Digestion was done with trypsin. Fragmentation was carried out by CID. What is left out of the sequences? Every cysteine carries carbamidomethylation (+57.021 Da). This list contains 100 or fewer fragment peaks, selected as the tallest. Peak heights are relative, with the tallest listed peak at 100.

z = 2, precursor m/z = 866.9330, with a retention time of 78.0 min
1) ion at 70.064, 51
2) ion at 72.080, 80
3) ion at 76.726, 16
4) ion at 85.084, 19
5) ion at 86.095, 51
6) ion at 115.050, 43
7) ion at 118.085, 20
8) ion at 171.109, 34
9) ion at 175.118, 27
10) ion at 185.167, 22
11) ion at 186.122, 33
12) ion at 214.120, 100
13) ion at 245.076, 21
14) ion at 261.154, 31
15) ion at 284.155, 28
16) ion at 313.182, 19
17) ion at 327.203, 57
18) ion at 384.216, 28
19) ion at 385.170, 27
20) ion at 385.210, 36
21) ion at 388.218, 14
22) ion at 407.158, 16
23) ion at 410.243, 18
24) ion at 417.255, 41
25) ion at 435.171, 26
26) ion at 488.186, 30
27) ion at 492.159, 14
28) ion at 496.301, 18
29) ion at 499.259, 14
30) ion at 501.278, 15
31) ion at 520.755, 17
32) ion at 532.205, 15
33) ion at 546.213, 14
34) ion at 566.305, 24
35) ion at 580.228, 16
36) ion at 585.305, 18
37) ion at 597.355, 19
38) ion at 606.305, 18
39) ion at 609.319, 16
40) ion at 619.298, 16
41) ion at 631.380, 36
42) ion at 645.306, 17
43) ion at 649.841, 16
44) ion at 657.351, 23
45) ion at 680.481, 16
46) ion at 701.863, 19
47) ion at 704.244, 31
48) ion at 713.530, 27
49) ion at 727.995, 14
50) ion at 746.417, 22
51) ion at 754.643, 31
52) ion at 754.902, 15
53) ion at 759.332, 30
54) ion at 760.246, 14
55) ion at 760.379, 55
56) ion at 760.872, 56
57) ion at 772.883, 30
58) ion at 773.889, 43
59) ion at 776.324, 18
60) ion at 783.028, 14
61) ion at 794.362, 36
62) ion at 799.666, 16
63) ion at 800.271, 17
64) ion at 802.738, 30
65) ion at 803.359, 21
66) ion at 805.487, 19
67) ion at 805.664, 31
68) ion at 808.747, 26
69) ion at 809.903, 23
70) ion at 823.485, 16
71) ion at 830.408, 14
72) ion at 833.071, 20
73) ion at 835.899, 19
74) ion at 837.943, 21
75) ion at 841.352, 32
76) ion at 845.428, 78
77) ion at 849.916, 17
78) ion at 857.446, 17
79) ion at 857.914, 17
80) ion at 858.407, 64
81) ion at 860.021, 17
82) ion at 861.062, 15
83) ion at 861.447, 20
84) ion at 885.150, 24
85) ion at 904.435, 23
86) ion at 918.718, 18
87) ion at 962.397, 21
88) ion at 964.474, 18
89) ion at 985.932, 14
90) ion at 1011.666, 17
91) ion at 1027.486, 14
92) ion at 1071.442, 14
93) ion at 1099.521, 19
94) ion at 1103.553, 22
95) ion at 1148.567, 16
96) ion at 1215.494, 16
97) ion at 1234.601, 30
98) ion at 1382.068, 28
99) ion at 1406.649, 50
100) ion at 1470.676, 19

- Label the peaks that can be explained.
    72.080 immonium V
  86.095 immonium L/I
  115.050 b1
  175.118 y1
  186.122 a2
  214.120 b2
  327.203 b3
  385.210 internal-VLGD
  417.255 y3
  499.259 b5
  631.380 y5
  746.417 y6
  759.332 b7
  760.379 y13++
  809.903 y14++
  857.914 precursor-H2O++
  858.407 precursor-NH3++
  861.447 y7
  1103.553 y9
  1234.601 y10
  1406.649 y12

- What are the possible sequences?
  (carb)-AVLGDMELDDTLNKR
Confidence: probable
Lower-ranked matches: -

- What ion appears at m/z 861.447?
  The peak at m/z 861.447 comes from y7, that is, the last 7 residues (DDTLNKR), charge 1+.

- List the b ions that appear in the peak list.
  b1, b2, b3, b5 and b7.

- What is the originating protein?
  Phosphoesterase (hflC, I3R2N0), residues 130 to 144.

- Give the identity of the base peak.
  For m/z 214.120, the assignment is b2: the first 2 residues (AV), charge 1+.